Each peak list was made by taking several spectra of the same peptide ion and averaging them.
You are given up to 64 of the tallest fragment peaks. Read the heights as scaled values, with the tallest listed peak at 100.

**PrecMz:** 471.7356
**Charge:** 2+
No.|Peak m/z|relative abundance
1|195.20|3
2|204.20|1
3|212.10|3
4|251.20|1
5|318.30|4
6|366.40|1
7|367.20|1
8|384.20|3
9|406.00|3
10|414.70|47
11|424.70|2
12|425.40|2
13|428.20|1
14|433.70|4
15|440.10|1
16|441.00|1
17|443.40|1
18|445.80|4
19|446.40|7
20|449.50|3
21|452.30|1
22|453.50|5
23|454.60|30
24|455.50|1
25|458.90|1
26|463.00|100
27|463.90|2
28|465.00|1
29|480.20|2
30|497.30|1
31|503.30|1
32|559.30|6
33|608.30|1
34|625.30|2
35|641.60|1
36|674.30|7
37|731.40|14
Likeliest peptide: NPGDLQNGK, 0.99
Modified residues: none; Bond coverage: 5 of 8; Species: Rattus norvegicus; Order taken from the database: L5-Q6, N7-K9
Marked peaks:
parent-H2O++: 463.00
y8++: 414.70
y7: 731.40
y6: 674.30
y5: 559.30
y3: 318.30
b2-NH3: 195.20
b2: 212.10
b4: 384.20

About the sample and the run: The specimen is from Rattus norvegicus. Fragmentation: CID. Fragment m/z values are accurate only to about 0.5.